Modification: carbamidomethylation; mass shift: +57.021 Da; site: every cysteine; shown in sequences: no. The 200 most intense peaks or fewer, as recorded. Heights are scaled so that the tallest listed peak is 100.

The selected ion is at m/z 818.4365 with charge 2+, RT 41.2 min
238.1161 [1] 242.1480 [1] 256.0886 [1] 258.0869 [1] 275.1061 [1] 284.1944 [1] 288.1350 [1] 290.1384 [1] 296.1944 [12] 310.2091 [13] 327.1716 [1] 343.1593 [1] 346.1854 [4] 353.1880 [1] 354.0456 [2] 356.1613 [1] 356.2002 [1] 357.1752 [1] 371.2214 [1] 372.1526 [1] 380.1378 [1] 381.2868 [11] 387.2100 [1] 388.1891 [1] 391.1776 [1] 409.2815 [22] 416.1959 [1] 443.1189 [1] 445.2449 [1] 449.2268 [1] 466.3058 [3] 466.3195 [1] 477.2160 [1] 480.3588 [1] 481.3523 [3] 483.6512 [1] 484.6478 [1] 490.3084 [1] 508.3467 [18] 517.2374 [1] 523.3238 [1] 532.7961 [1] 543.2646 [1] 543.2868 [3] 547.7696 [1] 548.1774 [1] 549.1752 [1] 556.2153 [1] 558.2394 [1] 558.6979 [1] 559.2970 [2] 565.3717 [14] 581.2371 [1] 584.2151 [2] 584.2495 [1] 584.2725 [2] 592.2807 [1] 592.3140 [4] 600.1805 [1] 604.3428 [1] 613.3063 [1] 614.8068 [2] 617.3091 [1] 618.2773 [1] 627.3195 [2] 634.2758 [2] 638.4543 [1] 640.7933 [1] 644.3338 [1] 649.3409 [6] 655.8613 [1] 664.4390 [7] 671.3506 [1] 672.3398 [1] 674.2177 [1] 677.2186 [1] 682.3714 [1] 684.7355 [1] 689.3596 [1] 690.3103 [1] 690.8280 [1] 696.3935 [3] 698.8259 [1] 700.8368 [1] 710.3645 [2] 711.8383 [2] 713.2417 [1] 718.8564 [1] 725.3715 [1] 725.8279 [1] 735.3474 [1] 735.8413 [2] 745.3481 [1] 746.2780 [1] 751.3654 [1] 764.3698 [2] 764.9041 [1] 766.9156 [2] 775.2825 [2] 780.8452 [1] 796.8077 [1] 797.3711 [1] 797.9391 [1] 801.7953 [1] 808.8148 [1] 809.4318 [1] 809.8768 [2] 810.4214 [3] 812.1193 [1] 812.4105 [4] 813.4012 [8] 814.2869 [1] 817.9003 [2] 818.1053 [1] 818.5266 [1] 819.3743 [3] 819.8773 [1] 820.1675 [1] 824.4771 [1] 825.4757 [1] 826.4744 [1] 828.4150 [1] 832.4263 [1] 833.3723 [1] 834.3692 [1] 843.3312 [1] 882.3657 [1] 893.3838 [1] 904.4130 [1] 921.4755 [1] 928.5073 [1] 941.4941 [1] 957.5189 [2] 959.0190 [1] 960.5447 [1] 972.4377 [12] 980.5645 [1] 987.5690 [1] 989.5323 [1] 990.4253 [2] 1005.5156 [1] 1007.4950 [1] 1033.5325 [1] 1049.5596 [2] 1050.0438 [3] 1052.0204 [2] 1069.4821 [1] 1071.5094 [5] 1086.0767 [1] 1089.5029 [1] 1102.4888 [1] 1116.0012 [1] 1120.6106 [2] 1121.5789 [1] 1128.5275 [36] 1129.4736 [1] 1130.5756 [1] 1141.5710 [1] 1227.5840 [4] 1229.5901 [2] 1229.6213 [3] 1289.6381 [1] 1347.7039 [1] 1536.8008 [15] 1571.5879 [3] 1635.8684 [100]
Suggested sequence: VPVLVGVCYGFVGNR [99%]
Calculated mass: 1634.8603 Da
Precursor error: -1.1 ppm
Intensity explained: 58%
Backbone bonds with an ion: 12 of 14
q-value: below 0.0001
Species: Caulobacter vibrioides
Observed mass: 1634.858 Da
Stretches of unproven order: P2-V3, N14-R15
Fragment matches: b3 296.19; y3 346.19; a4 381.29; b4 409.28; int(VGVC) 416.20; y4 445.24; int(PVLVG) 466.31; a5 480.36; b5 508.35; b6 565.37; y5 592.31; y6 649.34; b7 664.44; precursor-H2O^2 809.43; y7 812.41; b8 824.48; b8 M+1 825.48; b8 M+2 826.47; y8 972.44; y9 1071.51; y10 1128.53; y11 1227.58; b13 1347.70; y14 1536.80; precursor 1635.87

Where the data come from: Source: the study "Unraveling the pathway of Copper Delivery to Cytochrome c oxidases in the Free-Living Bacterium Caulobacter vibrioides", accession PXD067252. This one is from Caulobacter vibrioides NA1000. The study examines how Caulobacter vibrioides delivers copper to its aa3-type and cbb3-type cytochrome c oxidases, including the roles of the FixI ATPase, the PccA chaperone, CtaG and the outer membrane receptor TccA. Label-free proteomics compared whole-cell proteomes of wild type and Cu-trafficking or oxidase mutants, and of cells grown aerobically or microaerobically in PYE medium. Recorded for this sample: strain: NA1000; material: whole cells. The sample was digested using trypsin. Acquisition instrument: timsTOF Pro.